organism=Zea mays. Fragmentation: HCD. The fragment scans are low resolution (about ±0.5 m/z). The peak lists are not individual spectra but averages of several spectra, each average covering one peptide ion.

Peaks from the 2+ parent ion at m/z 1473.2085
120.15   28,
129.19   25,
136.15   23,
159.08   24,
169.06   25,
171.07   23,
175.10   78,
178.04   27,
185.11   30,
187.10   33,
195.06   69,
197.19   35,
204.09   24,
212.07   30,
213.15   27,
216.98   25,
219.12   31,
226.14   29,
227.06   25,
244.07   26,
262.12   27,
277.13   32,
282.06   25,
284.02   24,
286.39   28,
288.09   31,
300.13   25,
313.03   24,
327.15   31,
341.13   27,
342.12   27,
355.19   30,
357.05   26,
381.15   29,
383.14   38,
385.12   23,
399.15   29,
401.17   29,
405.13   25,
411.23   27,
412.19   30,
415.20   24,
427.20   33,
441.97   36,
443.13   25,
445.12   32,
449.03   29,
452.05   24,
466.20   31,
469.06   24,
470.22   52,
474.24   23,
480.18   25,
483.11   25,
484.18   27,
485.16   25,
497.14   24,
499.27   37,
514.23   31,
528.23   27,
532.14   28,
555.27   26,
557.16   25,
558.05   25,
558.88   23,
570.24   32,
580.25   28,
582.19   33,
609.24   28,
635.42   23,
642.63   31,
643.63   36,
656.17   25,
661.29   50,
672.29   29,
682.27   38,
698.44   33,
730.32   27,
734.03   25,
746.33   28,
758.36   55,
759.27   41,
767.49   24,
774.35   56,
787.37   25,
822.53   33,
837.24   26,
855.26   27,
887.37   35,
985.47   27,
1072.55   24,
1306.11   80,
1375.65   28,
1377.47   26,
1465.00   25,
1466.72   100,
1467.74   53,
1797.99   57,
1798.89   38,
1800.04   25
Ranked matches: {"GHSYSEIINESLIESVDSLNPFMHAR": "99%"}
Chemical formula: C128H197N35O43S
Cleavages seen: 13 of 25
Order not fixed by the main ion series: G1-H2, E6-I7, N9-D17, L19-N20, H24-A25
Fragment annotation: 120.15 -> immonium F | 136.15 -> immonium Y | 175.10 -> y(1) | 195.06 -> b(2) | 282.06 -> b(3) | 383.14 -> y(3) | 427.20 -> b(4)-H2O | 445.12 -> b(4) | 497.14 -> y(4)-NH3 | 514.23 -> y(4) | 532.14 -> b(5) | 661.29 -> y(5) | 746.33 -> a(7) | 758.36 -> y(6) | 774.35 -> b(7) | 887.37 -> b(8) | 985.47 -> y(8) | 1072.55 -> y(9)